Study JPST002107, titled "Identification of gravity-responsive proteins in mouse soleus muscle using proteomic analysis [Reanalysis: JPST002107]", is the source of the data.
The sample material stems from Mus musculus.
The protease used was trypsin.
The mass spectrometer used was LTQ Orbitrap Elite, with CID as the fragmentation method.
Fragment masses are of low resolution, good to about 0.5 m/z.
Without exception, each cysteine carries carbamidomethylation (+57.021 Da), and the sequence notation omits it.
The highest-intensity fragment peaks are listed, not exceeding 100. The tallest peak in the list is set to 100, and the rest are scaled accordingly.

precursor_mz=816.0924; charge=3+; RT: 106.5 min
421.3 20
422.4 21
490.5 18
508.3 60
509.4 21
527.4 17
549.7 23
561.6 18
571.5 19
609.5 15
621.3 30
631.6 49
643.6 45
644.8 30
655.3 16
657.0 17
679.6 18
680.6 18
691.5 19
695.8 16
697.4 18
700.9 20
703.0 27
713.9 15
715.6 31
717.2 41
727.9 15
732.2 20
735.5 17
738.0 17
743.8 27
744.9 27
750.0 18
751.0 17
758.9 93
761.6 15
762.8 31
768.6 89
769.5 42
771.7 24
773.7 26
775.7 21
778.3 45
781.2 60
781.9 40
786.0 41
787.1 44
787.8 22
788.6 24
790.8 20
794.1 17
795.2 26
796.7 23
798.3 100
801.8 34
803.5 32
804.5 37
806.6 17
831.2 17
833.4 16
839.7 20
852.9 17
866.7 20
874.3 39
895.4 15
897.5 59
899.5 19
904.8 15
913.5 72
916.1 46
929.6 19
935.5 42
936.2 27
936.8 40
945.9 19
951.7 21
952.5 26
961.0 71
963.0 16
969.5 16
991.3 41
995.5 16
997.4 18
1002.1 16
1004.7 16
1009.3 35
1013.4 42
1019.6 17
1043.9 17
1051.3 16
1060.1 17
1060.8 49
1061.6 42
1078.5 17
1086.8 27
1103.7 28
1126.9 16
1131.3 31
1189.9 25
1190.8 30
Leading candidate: AVKESTVTLQQ(+0.98)AEYEFLSFVR
Reliability: doubtful, 35%
Could also be: AVKESTVTLQQAEYEFLSFVR picked at isotope +1, doubtful, 30%; AVKESTVTLQ(+0.98)QAEYEFLSFVR, doubtful, 30%
Annotated peaks, taking the likeliest candidate: y3 = 421.3; y4 = 508.3; y5 = 621.3; y6 = 768.6; y7 = 897.5; y8 = 1060.8; y14++ = 866.7; y15++ = 916.1; b7 = 715.6; b9 = 929.6; b14++ = 775.7; b16++ = 913.5; b18++ = 1013.4; b7-H2O = 697.4; y4 iso1 = 509.4; y6 iso1 = 769.5